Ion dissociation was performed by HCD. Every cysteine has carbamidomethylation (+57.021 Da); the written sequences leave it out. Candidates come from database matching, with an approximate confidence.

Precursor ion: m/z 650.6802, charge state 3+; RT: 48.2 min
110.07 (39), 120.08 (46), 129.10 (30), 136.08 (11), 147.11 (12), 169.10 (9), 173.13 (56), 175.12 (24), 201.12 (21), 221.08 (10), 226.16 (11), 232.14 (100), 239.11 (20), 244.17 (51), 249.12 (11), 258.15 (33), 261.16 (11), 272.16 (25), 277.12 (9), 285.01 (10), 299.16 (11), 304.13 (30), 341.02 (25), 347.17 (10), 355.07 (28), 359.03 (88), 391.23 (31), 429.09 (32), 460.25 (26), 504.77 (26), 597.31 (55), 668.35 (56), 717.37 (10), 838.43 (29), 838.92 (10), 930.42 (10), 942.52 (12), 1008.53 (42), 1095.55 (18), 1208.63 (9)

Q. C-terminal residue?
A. Arginine (R).

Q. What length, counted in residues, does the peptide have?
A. 19 residues long.

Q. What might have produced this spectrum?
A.
1. SGIFVHTLSPGSVAHLDGR, probability 99%

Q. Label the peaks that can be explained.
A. y1 at 175.12, y2 at 232.14, y3 at 347.17, y4 at 460.25, y5 at 597.31, y5(2+) at 299.16, y6 at 668.35, y10 at 1008.53, y10(2+) at 504.77, y11 at 1095.55, y12 at 1208.63, b3 at 258.15, b9 at 942.52, y16-NH3(2+) at 838.43, int LS-CO at 173.13, int LS at 201.12, int HT at 239.11, int IF at 261.16, Imm-H at 110.07, Imm-F at 120.08

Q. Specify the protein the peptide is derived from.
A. Pro-interleukin-16 (IL16, Q14005), residues 380 to 398.

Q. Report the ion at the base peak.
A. The identity of the m/z 232.14 peak is y2: the last 2 residues (GR), charge 1+.

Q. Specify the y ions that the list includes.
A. y1, y2, y3, y4, y5, y6, y10, y11 and y12.